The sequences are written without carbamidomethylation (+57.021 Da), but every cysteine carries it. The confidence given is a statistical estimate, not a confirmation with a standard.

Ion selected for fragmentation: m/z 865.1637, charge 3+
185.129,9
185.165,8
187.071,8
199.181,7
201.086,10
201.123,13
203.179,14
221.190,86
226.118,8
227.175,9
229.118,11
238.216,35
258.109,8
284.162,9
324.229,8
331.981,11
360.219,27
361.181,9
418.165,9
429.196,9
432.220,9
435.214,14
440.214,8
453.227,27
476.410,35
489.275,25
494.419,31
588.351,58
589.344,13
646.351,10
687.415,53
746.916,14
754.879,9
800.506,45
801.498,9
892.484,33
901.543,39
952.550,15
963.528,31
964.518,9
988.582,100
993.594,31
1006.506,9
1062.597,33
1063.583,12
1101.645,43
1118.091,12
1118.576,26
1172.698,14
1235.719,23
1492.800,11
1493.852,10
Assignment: KPLLIIAEDIEGEALSTLVVNSIR [good, 90%]
Mods: none; Calculated monoisotopic mass: 2592.4738 Da; Precursor mass error: -1.8 ppm; Explained intensity: 52%; Cleavages seen: 10 of 23; Protein match: Chaperonin GroEL 1 (groEL1, Q0RRL9); Location: 243-266; Species: Frankia alni; Observed mass: 2592.469 Da; Order not shown by the fragments: K1-D9, I10-E11, G12-E13, N21-R24
Peak annotations: 988.58: y(9); 588.35: y(5); 687.42: y(6); 800.51: y(7); 1101.65: y(10); 901.54: y(8); 1062.60: y(20)-H2O²⁺; 993.59: b(9); 489.28: y(4); 1235.72: b(11); 1172.70: y(11); 746.92: b(14)²⁺; 201.12: int(LS); 229.12: int(DI); 1492.80: b(14); 201.09: int(AE); 429.20: int(IAED); 185.13: int(IA); 227.18: int(LL); 258.11: int(GEA); 187.07: int(EG); 324.23: int(PLL); 199.18: int(LL-CO)

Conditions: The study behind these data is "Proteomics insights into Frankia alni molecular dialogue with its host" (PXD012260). Organism(s): Frankia alni ACN14a. Sample conditions: strain: ACN14a. The sample was digested using trypsin. Instrument of acquisition: Q Exactive.